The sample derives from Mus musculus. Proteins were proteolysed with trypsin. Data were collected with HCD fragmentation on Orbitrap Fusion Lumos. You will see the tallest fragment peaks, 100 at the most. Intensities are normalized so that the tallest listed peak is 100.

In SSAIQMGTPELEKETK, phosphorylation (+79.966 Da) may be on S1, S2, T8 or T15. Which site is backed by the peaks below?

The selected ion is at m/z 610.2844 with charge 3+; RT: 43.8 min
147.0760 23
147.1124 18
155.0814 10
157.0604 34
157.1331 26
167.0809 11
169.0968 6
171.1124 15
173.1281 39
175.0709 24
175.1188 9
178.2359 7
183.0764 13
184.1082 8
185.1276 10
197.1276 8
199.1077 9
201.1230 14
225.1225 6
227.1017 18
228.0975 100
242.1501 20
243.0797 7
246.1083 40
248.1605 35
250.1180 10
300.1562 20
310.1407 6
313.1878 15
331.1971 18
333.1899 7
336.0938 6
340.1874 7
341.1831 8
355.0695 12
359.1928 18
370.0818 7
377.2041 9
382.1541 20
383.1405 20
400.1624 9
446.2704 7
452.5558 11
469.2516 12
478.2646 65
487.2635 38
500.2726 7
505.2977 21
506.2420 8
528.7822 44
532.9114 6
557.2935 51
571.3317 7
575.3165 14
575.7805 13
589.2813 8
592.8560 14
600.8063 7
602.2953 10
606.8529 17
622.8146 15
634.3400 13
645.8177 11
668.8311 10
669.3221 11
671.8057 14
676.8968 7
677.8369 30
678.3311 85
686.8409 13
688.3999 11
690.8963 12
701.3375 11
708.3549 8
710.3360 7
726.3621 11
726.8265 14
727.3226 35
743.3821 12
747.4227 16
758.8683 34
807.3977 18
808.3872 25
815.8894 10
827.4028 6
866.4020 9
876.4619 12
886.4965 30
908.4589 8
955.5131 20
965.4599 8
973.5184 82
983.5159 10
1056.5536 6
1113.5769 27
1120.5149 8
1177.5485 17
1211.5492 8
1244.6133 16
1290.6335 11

Localization to T8 is in line with b2 at 175.0709, b3 at 246.1083 and y11++ at 671.8057; localization to S2 is not. Fits T8, not S1: b2 at 175.0709, b3 at 246.1083 and y11++ at 671.8057. Putting the modification on T8 matches y2 at 248.1605, y8++ at 487.2635 and y8 at 973.5184; putting it on T15 does not. Site: T8. Peptide: SSAIQMGT(+79.97)PELEKETK.

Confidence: confident
Ions assigned: 228.0975: b3-H2O, 973.5184: y8, 557.2935: y10-H3PO4++, 528.7822: y9-H3PO4++, 246.1083: b3, 487.2635: y8++, 727.3226: y12-NH3++, 248.1605: y2, 157.0604: b2-H2O, 677.8369: b13-H3PO4++, 1113.5769: y10-H3PO4, 157.1331: AI-CO internal, 175.0709: b2, 147.0760: a2, 505.2977: y4, 955.5131: y8-H2O, 242.1501: IQ internal, 227.1017: PE internal, 331.1971: a4, 147.1124: y1, 359.1928: b4, 747.4227: y6, 1244.6133: y11-H3PO4, 622.8146: y11-H3PO4++, 313.1878: AIQ internal, 671.8057: y11++, 726.8265: b13++, 634.3400: y5, 686.8409: y12-H3PO4++, 743.3821: y13-H3PO4++, 876.4619: y7, 726.3621: PELEKE internal, 185.1276: AI internal, 199.1077: PE-CO internal, 377.2041: y3, 1211.5492: y10, 341.1831: b4-H2O, 340.1874: PEL internal, 370.0818: MGT(+79.97) internal, 500.2726: ELEK internal, 336.0938: GT(+79.97)P internal, 1056.5536: y9-H3PO4